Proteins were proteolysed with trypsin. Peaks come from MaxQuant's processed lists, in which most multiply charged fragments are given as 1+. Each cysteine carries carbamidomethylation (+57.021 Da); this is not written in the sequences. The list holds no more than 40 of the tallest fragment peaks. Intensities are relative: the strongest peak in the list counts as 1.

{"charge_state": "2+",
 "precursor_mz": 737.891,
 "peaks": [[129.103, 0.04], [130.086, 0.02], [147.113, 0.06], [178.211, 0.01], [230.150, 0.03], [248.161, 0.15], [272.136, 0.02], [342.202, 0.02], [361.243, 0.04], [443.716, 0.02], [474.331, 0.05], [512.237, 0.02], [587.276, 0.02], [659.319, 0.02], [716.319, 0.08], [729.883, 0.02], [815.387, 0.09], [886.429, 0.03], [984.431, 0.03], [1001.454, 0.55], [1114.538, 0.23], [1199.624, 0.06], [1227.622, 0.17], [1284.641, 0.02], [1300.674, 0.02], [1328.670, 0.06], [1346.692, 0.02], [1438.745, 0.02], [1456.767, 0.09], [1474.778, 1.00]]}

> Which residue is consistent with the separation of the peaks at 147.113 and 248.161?
The difference is 101.048, which corresponds to threonine (T), residue mass 101.048.

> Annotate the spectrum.
y1 = 147.11 | y2 = 248.16 | y3 = 361.24 | y4 = 474.33 | b2 = 272.14 | b5 = 587.28 | b6 = 716.32 | b7 = 815.39 | b8 = 886.43 | b8(2+) = 443.72 | b9 = 1001.45 | b10 = 1114.54 | b11 = 1227.62 | b12 = 1328.67 | y1-18 = 129.10 | y1-17 = 130.09 | y2-18 = 230.15 | y12-18 = 1300.67 | b9-17 = 984.43 | a11 = 1199.62 | p = 1474.78 | internal DLL = 342.20

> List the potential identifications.
1) RDVSEEVADLLTK - very strong

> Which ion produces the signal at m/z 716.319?
At m/z 716.319 the ion is b6, which denotes the first 6 residues (RDVSEE), charge 1+.

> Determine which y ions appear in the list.
y1, y2, y3 and y4.

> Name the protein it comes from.
TBC1 domain family member 15 (LOC113497212, A0A7E5VVT0, Trichoplusia ni), residues 239 to 251.